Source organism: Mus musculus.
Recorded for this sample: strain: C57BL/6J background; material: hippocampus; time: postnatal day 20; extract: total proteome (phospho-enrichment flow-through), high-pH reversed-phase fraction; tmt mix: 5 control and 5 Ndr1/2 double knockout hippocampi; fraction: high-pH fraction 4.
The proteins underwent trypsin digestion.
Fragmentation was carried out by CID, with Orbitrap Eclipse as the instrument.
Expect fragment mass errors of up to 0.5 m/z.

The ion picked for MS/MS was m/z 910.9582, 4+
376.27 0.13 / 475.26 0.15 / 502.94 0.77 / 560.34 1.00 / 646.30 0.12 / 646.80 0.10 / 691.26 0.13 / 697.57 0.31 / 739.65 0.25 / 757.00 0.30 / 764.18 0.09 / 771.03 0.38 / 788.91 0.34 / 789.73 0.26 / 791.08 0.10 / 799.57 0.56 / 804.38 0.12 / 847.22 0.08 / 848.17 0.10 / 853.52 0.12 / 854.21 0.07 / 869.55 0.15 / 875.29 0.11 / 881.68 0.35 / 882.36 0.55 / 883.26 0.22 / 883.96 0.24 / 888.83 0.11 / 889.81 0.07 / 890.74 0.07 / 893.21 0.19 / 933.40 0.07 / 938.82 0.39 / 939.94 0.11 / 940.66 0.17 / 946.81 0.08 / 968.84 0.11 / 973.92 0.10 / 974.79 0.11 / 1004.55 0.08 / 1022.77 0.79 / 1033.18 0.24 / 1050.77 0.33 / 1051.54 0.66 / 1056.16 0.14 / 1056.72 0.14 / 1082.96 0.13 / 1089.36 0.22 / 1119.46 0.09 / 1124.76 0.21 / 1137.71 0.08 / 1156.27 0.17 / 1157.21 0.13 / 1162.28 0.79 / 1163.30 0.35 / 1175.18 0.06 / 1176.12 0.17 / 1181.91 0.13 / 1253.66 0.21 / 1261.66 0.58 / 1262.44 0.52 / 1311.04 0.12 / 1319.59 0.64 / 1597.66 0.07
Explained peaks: 376.27: y1 +K[+229.1629], 475.26: y2 +V, 691.26: y4 +SE, 804.38: y5 +L, 933.40: y6 +E, 739.65: y11^2+, 788.91: y12^2+ +V, 853.52: y13^2+ +E, 882.36: y14^2+ +G, 938.82: y15^2+ +L, 973.92: y16^2+ +A, 1022.77: y17^2+ +P, 1051.54: y18^2+ +G, 1124.76: y19^2+ +F, 1181.91: y20^2+ +N, 1261.66: y21^2+ +C[+57.0215], 1319.59: y22^2+ +D, 1004.55: b7, 502.94: b7^2+, 1119.46: b8 +D, 560.34: b8^2+, 697.57: b10^2+ +C[+57.0215]N, 771.03: b11^2+ +F, 1597.66: b12 +G, 799.57: b12^2+, 848.17: b13^2+ +P, 1033.18: b17^2+, 946.81: b24^3+, 968.84: b16^2+ or y25-H2O^3+, 1082.96: b18^2+ or y28-H2O^3+
Peptide: [+229.1629]-FGRELGDDC[+57.0215]NFGPALGEVGEAMRELSEVK[+229.1629] [confident, 99%]
Formula: C151[13C]8H252N40[15N]2O51S2
Error: -0.8 ppm
Matched intensity: 59%
Source protein: Endophilin-A1 (Sh3gl2, Q62420)
Location: 100-128
Precursor neutral mass: 3639.804 Da